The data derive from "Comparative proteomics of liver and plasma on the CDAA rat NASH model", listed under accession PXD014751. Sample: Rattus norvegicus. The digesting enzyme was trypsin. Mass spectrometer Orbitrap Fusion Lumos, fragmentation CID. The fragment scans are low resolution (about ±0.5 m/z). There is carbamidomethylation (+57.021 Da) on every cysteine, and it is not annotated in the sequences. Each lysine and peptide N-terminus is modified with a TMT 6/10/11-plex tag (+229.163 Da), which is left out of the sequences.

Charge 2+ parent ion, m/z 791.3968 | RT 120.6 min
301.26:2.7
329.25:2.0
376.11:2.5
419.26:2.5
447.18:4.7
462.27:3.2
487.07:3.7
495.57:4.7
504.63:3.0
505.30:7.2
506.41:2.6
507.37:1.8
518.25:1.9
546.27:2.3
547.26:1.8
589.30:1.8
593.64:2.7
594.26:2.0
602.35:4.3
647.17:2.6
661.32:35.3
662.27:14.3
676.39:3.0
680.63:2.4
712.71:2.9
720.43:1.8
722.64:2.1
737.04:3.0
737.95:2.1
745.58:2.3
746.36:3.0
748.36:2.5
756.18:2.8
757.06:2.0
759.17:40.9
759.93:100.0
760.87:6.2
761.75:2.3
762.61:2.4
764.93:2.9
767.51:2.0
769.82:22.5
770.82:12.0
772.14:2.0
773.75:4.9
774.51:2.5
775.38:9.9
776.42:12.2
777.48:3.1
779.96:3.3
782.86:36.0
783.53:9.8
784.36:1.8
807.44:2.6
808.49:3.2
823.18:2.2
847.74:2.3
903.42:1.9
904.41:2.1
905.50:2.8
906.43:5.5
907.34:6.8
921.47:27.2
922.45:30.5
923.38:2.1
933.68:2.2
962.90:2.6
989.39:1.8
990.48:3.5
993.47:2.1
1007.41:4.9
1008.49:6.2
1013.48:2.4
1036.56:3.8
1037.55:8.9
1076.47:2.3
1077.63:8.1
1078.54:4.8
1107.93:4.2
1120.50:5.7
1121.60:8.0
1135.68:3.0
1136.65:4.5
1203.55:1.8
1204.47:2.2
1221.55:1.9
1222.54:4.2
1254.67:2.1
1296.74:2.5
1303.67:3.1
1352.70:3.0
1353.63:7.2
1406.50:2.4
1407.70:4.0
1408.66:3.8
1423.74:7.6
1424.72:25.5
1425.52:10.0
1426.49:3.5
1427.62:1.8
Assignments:
y_4 462.27
y_6 +TL 676.39
y_7 +M 807.44
y_8 +N 921.47
y_9 +D 1036.56
y_10 +V 1135.68
b_2 +GC 447.18
b_3 +V 546.27
b_4 +D 661.32
b_5 +N 775.38
b_6 +M 906.43
b_7 +T 1007.41
b_8 +L 1120.50
b_9 +T 1221.55
b_11 +VS 1407.70
y_8-17 904.41
b_7-17 990.48
b_9-18 1203.55
b_9-17 1204.47
b_10-17 1303.67
a_2 419.26
prec-18^2 782.86
b_4 isotope 662.27
b_11 isotope 1408.66
Putative peptide: GCVDNMTLTVSR 0.99
Mods: only the fixed ones
Formula: C61[13C]4H113N18[15N]O22S2
Source protein: PDZ and LIM domain protein 1 (Pdlim1, P52944)
Protein positions: 72-83
Measured neutral mass: 1580.779 Da
Stretches of unproven order: G1-C2, V10-S11